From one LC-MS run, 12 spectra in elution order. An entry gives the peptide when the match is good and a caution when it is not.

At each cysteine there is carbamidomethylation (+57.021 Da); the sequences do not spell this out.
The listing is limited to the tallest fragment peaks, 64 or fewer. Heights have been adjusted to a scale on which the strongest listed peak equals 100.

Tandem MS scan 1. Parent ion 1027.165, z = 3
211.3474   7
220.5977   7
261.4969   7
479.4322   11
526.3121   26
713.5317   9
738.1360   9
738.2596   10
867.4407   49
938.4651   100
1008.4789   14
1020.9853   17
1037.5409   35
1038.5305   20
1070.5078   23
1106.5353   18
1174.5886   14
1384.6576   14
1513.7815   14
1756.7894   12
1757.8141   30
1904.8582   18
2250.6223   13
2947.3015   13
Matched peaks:
y4 526.3121
y7 867.4407
y8 938.4651
y9 1037.5409
y10 1174.5886
b13 1384.6576
b16 1756.7894
b18^2 1020.9853
b19^2 1070.5078
Shortlist:
1. AAAPEEGRTCEVIKEDFHVAPEDIHTR isolated at M+2 (0.90)
Bonds covered: 7 of 26

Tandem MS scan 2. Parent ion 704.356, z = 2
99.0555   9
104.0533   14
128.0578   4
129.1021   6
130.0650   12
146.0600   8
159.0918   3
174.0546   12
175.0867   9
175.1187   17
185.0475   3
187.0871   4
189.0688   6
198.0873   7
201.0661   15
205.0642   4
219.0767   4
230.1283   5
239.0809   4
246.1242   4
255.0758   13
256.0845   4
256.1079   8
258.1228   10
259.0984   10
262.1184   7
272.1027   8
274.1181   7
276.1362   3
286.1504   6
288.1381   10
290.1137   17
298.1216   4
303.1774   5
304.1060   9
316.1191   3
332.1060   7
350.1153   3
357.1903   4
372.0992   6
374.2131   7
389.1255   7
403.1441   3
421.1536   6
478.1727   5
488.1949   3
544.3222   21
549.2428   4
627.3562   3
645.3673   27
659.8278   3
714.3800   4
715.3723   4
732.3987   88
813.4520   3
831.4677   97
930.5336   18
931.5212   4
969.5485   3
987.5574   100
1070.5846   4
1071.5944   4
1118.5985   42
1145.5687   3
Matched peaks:
y1 175.1187
y2 303.1774
y3 374.2131
y5 544.3222
y6 645.3673
y7 732.3987
y8 831.4677
y9 930.5336
y10 987.5574
y11 1118.5985
b2 290.1137
b3 421.1536
b4 478.1727
y2-NH3 286.1504
y3-NH3 357.1903
y6-H2O 627.3562
y7-NH3 715.3723
y8-H2O 813.4520
y10-H2O 969.5485
y12-H2O^2 659.8278
b2-H2O 272.1027
b3-H2O 403.1441
a2 262.1184
int. MG 189.0688
int. MGV 288.1381
int. W[Dioxidation]M 350.1153
imm(M) 104.0533
imm(W) 159.0918
Shortlist:
1. AW[Dioxidation]MGVVSTGLAQR (0.90)
Bonds covered: 10 of 12

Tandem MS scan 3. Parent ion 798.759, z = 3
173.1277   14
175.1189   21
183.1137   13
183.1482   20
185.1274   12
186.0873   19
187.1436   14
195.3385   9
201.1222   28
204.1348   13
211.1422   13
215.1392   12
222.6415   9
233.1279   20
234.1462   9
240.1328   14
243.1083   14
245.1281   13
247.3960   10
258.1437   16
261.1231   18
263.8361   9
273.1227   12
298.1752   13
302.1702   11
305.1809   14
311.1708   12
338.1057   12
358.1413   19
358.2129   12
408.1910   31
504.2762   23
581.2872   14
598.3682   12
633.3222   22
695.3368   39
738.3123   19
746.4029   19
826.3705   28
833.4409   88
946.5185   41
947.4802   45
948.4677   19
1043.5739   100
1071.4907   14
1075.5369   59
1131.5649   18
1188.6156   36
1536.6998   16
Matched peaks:
y1 175.1189
y4 504.2762
y5 633.3222
y6 746.4029
y7 833.4409
y8 946.5185
y9 1043.5739
b2 201.1222
y10-H2O 1188.6156
b2-H2O 183.1137
a2 173.1277
int. PLS 298.1752
Shortlist:
1. VTLTNVTKNESYPLSIEISER isolated at M+1 (0.70)
2. VTLTNVTKN[Deamidated]ESYPLSIEISER (0.10)
3. VTLTN[Deamidated]VTKNESYPLSIEISER (0.10)

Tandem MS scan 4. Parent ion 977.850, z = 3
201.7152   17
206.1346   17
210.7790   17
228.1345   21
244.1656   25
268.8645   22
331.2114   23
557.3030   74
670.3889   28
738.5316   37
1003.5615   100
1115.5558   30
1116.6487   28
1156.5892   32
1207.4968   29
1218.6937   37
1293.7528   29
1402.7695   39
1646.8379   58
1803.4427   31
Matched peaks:
y3 331.2114
y5 557.3030
y6 670.3889
y9 1003.5615
y10 1116.6487
y13 1402.7695
b10 1156.5892
int. VQ 228.1345
Shortlist:
1. KVQVTEENEVKGDAGQTLSFVLPEGVR isolated at M+2 (0.90)
Bonds covered: 7 of 26

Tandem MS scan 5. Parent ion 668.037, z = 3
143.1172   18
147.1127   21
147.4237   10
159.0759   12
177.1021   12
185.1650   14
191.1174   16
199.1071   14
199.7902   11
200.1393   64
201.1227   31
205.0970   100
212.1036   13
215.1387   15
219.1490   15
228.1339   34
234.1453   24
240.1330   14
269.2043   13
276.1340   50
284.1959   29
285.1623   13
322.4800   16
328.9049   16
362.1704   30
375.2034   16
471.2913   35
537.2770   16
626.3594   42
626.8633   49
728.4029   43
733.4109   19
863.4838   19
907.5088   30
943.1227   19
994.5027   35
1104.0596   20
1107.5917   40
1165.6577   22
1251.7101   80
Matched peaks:
y1 147.1127
y2 234.1453
y12 1251.7101
y12^2 626.3594
y16^2 863.4838
b2 205.0970
b3 276.1340
a2 177.1021
int. GLI 284.1959
int. FVD 362.1704
int. GAFV 375.2034
y12^2 iso1 626.8633
Shortlist:
1. FGAFVDIPGSKDGLIHISK isolated at M+1 (0.80)

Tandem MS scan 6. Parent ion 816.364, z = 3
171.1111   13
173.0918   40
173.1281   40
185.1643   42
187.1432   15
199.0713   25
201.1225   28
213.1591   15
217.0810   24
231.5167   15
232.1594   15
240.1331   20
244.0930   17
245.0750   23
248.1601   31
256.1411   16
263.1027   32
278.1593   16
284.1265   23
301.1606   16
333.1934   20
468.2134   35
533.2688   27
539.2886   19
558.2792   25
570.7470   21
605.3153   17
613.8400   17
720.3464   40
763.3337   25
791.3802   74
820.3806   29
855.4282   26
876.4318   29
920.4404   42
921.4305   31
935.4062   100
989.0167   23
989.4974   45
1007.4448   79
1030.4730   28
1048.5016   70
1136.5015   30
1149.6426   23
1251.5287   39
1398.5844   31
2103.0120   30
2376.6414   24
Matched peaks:
y2 248.1601
y5 605.3153
y6 720.3464
y7 791.3802
y9 1007.4448
y10 1136.5015
y11 1251.5287
y12 1398.5844
b2 173.0918
b6 558.2792
b8 820.3806
b9 935.4062
b9^2 468.2134
b10 1048.5016
b10-H2O 1030.4730
int. ES-H2O 199.0713
int. ES 217.0810
int. DE 245.0750
int. FD 263.1027
Shortlist:
1. TAAKDAFDDLFDESEADDELTK isolated at M+1 (0.99)
Bonds covered: 12 of 21

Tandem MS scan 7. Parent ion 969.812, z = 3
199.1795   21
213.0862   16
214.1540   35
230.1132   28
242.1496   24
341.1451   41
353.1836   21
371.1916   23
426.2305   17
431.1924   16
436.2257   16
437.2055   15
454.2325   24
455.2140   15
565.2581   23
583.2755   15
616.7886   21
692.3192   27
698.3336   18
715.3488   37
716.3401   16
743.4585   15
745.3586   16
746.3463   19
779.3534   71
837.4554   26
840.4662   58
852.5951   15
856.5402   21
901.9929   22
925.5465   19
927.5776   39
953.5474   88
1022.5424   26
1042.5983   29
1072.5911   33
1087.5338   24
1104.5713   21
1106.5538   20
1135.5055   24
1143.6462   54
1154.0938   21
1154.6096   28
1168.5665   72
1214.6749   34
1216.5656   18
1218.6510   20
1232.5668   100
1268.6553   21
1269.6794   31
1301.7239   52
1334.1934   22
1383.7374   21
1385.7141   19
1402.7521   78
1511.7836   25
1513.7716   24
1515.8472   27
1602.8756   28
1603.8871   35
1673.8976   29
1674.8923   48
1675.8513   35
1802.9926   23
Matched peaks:
y6 692.3192
y7 779.3534
y10 1135.5055
y11 1232.5668
y11^2 616.7886
y12^2 698.3336
b7 840.4662
b8 953.5474
b12 1383.7374
b13 1511.7836
y7-CH4SO 715.3488
y11-CH4SO 1168.5665
a2 199.1795
int. PDQ 341.1451
int. PFAD 431.1924
int. PDQL 454.2325
Shortlist:
1. ILESFHLLPFADQYPDQLSGGM[Oxidation]QQR isolated at M+1 (0.90)
Bonds covered: 8 of 24

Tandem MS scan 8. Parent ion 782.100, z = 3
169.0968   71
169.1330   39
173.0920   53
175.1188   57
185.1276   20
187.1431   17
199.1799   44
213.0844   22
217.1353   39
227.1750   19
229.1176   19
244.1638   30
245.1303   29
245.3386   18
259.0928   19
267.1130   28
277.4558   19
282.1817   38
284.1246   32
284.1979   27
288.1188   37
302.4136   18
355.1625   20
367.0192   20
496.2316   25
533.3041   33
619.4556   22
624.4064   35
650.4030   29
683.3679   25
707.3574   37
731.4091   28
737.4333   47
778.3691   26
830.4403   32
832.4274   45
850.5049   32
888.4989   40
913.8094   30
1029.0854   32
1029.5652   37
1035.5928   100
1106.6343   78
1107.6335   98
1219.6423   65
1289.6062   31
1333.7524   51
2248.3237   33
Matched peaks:
y1 175.1188
y5 650.4030
y6 737.4333
y7 850.5049
y9 1035.5928
y10 1106.6343
y12 1333.7524
y14^2 731.4091
b2 173.0920
b3 288.1188
b13-H2O 1219.6423
int. PAI 282.1817
int. ADP 284.1246
int. ADPA 355.1625
y10 iso1 1107.6335
Shortlist:
1. TADPAILEAGANLAGQLSFVTKR isolated at M+1 (0.90)
Bonds covered: 10 of 22

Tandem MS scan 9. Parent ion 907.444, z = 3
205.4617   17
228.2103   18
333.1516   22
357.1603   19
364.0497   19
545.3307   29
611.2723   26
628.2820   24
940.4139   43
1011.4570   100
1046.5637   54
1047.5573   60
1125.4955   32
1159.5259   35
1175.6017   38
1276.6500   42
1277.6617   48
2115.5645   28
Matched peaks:
y5 545.3307
y10 1046.5637
y11 1175.6017
y12 1276.6500
b9 940.4139
b10 1011.4570
y12 iso1 1277.6617
Shortlist:
1. APHLDGDYAAFGQVTEGMDVVDAIVK isolated at M+2 (0.60)

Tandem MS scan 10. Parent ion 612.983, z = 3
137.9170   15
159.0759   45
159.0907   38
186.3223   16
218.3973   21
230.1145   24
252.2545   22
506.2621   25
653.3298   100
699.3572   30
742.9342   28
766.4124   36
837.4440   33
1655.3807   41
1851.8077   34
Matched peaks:
y4 506.2621
y5 653.3298
y6 766.4124
y7 837.4440
b2 159.0759
b3 230.1145
b7 699.3572
imm(W) 159.0907
Shortlist:
1. SAAVEQLWNAIFETTR isolated at M+1 (0.90)
Bonds covered: 7 of 15

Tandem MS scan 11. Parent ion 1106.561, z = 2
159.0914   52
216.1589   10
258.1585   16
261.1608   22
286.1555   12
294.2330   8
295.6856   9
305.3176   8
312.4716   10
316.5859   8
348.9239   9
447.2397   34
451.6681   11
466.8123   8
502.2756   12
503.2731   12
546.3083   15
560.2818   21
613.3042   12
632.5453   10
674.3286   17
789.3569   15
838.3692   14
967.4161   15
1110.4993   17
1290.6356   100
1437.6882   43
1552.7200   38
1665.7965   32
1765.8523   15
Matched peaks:
y5 560.2818
y7 838.3692
y8 967.4161
y11 1290.6356
y12 1437.6882
y13 1552.7200
y14 1665.7965
b2 261.1608
b3 447.2397
b4 546.3083
int. WV-CO 258.1585
int. WV 286.1555
imm(W) 159.0914
Shortlist:
1. FLWVIDFPLLEYDAEQGR isolated at M+1 (0.99)
Bonds covered: 9 of 17

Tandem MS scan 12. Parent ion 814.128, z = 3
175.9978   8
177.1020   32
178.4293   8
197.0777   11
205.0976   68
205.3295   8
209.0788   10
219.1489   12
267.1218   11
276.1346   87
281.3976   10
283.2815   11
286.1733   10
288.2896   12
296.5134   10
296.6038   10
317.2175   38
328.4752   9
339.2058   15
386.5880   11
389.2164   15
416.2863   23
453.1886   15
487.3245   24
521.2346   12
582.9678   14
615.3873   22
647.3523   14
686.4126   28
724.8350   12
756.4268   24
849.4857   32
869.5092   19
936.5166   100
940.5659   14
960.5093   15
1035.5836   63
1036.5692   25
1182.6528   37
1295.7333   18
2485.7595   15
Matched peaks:
y3 317.2175
y4 416.2863
y5 487.3245
y6 615.3873
y7 686.4126
y8 849.4857
y9 936.5166
y10 1035.5836
y11 1182.6528
y12 1295.7333
b2 205.0976
b3 276.1346
b4 389.2164
b11 960.5093
a2 177.1020
Shortlist:
1. GFAIGSAALTALALFVSYAQAVGLK isolated at M+1 (0.99)
Bonds covered: 14 of 24

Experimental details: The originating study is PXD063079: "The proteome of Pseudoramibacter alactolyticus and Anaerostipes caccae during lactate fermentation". Species in the dataset: Anaerostipes caccae and Pseudoramibacter alactolyticus. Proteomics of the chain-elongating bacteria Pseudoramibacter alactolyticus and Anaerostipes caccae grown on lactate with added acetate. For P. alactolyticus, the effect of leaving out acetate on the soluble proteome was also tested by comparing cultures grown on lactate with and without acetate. Sample details: material: cells; time: mid-exponential phase. Peptides were produced with trypsin as the protease. Recorded with HCD fragmentation (instrument: Q Exactive).